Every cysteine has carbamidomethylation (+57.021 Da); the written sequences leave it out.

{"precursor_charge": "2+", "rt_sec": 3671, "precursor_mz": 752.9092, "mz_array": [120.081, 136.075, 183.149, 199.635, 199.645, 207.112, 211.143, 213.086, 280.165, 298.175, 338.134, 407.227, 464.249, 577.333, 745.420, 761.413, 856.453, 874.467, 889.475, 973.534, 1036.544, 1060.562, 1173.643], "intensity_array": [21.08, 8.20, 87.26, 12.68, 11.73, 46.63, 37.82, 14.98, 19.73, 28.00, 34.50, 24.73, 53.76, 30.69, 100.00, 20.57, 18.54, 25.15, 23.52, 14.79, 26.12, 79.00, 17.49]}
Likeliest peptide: SFPLSVEPALGPYK, probable
Mods: none; Mass error: +4.3 ppm; Explained intensity: 81%; Backbone bonds with an ion: 8 of 13; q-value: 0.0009; Precursor neutral mass: 1503.804 Da
Marked peaks:
407.227  y3
464.249  y4
577.333  y5
745.420  y7
874.467  y8
973.534  y9
1060.562  y10
1173.643  y11
856.453  y8-H2O
207.112  a2
183.149  int. PL-CO
211.143  int. PL
280.165  int. PLS-H2O
298.175  int. PLS
120.081  imm. F
136.075  imm. Y

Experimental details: Sample origin: Bos taurus. Digestion of the proteins employed trypsin. These spectra were measured on Q Exactive.